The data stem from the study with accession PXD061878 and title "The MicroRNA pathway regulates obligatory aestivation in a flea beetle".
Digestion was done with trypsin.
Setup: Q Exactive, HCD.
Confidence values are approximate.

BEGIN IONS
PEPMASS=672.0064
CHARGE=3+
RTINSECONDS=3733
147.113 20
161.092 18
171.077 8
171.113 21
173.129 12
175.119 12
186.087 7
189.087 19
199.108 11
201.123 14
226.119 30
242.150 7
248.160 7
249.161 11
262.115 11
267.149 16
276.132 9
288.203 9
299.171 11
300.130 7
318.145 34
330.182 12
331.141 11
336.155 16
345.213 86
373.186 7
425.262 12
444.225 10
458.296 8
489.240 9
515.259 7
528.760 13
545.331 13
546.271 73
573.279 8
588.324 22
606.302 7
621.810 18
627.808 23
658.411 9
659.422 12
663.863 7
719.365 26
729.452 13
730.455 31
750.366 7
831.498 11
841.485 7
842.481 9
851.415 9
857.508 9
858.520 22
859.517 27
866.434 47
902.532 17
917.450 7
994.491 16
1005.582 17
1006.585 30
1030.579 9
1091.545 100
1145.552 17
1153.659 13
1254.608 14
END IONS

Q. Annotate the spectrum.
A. b2 171.11, y1 175.12, y2 288.20, b3 299.17, GQN internal 300.13, PQF internal 373.19, y3 425.26, y7-NH3(2+) 489.24, y8(2+) 546.27, y4 588.32, y9(2+) 627.81, y5 719.37, y6 866.43, y7 994.49, y8 1091.55, y9 1254.61

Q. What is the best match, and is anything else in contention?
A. LGQNFSLYPQFMYHLR 0.99

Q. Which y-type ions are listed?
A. y1, y2, y3, y4, y5, y6, y7, y8 and y9.